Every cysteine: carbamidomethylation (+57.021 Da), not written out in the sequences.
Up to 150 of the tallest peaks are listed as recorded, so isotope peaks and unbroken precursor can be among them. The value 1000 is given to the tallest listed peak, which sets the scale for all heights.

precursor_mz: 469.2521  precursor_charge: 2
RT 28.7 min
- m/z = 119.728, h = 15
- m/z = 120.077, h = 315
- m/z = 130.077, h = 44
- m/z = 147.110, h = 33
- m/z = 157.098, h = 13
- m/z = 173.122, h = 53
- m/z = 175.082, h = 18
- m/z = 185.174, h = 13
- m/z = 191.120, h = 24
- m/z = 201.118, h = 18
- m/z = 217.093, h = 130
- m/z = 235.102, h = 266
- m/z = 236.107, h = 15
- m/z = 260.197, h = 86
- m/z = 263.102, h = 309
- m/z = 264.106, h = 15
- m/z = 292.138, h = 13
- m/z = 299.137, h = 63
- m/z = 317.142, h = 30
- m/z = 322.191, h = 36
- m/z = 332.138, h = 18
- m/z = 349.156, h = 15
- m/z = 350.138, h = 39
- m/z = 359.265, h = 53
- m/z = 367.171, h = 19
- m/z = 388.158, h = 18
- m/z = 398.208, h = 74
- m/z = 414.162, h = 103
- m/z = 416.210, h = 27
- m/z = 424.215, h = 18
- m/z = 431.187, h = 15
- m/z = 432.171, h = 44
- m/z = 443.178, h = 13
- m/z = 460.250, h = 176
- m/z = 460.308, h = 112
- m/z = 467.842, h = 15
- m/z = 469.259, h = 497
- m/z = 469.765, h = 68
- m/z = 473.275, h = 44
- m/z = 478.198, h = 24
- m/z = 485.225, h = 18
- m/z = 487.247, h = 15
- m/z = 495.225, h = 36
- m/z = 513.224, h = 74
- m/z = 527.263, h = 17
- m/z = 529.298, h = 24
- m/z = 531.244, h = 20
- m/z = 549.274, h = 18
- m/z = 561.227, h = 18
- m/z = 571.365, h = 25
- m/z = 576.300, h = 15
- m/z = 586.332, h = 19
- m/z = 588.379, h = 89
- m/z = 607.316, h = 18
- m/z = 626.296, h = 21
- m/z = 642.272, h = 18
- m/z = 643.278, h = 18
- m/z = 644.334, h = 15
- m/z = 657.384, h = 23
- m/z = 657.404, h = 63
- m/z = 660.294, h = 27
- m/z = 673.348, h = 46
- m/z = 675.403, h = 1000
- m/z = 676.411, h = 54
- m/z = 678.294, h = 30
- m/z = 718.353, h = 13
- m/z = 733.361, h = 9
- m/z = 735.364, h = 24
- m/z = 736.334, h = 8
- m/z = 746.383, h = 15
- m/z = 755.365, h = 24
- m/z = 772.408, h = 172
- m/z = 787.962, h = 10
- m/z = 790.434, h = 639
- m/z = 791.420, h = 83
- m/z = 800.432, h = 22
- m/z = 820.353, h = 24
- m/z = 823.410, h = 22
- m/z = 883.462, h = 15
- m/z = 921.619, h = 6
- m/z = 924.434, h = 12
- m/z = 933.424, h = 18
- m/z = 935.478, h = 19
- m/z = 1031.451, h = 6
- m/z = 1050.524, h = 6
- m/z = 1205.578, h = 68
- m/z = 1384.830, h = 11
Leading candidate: FDSQTVLK (prob. 99%)
Intensity explained: 49%; From protein: Acyl-coenzyme A synthetase ACSM2, mitochondrial (Acsm2, Q8K0L3); Location: 292-299; Organism: Mus musculus; Precursor neutral mass: 936.490 Da; Residues the ladder does not order: L7-K8
Fragment ions: 260.197 y2, 359.265 y3, 460.308 y4, 588.379 y5, 675.403 y6, 790.434 y7, 263.102 b2, 350.138 b3, 478.198 b4, 657.384 y6-H2O, 772.408 y7-H2O, 561.227 b5-H2O, 660.294 b6-H2O, 460.250 precursor-H2O 2+, 432.171 internal DSQT, 264.106 b2 M+1, 676.411 y6 M+1

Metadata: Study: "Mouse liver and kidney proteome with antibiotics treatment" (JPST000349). Sample species: Mus musculus. The proteins had been digested by trypsin. Note that the instrument was TripleTOF 5600.